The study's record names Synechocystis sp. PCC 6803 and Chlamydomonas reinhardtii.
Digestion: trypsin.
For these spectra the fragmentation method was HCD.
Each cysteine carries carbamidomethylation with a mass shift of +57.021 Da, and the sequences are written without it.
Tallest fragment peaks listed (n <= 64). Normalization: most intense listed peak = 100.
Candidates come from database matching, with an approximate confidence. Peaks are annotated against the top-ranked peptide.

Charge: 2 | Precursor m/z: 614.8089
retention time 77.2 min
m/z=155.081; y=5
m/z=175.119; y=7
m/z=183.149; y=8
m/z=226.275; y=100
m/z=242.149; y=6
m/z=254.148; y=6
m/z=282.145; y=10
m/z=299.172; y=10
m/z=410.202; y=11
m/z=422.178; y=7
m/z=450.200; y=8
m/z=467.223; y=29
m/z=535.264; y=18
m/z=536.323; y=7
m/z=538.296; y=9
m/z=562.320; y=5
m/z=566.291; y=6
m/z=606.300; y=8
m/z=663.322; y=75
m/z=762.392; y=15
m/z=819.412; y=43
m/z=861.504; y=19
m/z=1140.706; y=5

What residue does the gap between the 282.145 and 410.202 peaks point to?
Spacing 128.057 -> glutamine (Q), residue mass 128.059.

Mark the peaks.
175.119	y1 +R
422.178	y3 +CS
535.264	y4 +I
606.300	y5 +A
663.322	y6 +G
762.392	y7 +V
819.412	y8 +G
282.145	b3 +(pyro)-QGL
410.202	b4 +Q
467.223	b5 +G
566.291	b6 +V
450.200	b5-NH3
254.148	a3
538.296	a6
242.149	LQ internal
299.172	GLQ internal

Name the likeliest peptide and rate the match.
(pyro)-QGLQGVGAICSR
Chance of being right: 0.99

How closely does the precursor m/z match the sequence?
Expected m/z 614.8088; deviation +0.2 ppm.

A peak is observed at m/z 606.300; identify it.
mz=606.300; ion=y5; description=the last 5 residues (AICSR), charge 1+

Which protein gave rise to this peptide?
Uncharacterized protein (CHLRE_06g261800v5, A0A2K3DMS7, Chlamydomonas reinhardtii), residues 201 to 212.